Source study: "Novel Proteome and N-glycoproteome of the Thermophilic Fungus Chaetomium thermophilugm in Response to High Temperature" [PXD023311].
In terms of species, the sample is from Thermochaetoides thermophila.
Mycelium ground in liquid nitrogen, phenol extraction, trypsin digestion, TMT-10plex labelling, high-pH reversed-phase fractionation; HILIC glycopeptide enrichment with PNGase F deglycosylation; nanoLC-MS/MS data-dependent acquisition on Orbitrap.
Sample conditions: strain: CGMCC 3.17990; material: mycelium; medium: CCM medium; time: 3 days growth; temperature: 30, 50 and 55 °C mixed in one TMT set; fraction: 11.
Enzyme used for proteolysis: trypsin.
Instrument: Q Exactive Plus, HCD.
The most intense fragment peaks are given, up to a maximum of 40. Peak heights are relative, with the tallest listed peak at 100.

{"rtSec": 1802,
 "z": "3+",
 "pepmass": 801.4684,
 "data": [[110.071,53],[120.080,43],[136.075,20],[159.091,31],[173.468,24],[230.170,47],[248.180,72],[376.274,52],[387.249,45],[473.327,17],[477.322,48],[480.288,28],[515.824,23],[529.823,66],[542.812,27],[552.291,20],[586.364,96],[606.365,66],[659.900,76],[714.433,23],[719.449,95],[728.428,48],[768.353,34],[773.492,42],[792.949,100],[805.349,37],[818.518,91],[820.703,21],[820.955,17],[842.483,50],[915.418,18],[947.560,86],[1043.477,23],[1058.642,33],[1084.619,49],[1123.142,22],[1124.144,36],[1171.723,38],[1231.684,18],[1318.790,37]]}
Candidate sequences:
- [TMT6plex]-K[TMT6plex]ADWVIFHEVLETK[TMT6plex] [99%]
Modifications: a TMT 6/10/11-plex tag on the N-terminus, a TMT 6/10/11-plex tag on K1 and a TMT 6/10/11-plex tag on K14
Intensity explained: 77%
Backbone bonds with an ion: 11 of 13
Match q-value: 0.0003
From protein: RNA helicase (CTHT_0002590, G0RZD6)
Protein's organism: Chaetomium thermophilum
Interpreted peaks: [(376.27, "y1"), (477.32, "y2"), (606.37, "y3"), (719.45, "y4"), (818.52, "y5"), (947.56, "y6"), (1084.62, "y7"), (542.81, "y7++"), (1231.68, "y8"), (773.49, "b3"), (387.25, "b3++"), (480.29, "b4++"), (1058.64, "b5"), (529.82, "b5++"), (1171.72, "b6"), (586.36, "b6++"), (1318.79, "b7"), (659.90, "b7++"), (728.43, "b8++"), (792.95, "b9++"), (842.48, "b10++"), (110.07, "Imm-H"), (120.08, "Imm-F"), (159.09, "Imm-W"), (230.17, "tag ion")]